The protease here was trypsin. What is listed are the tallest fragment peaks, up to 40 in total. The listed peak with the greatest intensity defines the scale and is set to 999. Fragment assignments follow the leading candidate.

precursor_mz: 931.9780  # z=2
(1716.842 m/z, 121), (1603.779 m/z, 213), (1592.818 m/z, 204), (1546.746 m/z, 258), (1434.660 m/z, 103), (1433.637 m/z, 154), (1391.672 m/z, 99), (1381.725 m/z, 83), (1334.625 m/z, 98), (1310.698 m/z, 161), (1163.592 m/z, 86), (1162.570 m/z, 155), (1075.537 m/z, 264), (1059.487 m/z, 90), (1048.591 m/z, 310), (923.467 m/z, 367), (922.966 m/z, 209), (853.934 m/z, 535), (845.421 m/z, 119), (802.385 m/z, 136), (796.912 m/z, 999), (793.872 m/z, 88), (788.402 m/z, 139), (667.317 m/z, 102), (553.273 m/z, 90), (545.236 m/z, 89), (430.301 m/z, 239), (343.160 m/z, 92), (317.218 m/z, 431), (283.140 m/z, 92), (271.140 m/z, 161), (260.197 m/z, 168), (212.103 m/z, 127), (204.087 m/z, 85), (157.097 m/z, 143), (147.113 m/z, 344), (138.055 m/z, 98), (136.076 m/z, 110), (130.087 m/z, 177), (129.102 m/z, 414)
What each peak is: y1 +K 147.11 | y2 +I 260.20 | y3 +G 317.22 | y4 +L 430.30 | y10 1048.59 | y13 +AFD 1381.73 | y15 +PN 1592.82 | y15^2 796.91 | y16^2 +N 853.93 | b2 +GV 157.10 | b3 +N 271.14 | b6 +PNA 553.27 | b15 1546.75 | b16^2 +G 802.39 | b17 +I 1716.84 | y1-NH3 130.09 | y15-NH3^2 788.40 | y16-NH3^2 845.42 | b16-NH3^2 793.87 | a2 129.10 | p-H2O^2 922.97 | p-NH3^2 923.47 | internal NP 212.10 | internal PNA 283.14 | internal PNAFD 545.24 | imm. Y 136.08
Proposed sequence: GVNPNAFDGRGNYALGIK [0.99]
PTMs: none
Theoretical neutral mass: 1861.9435 Da
Precursor mass error: -1.1 ppm
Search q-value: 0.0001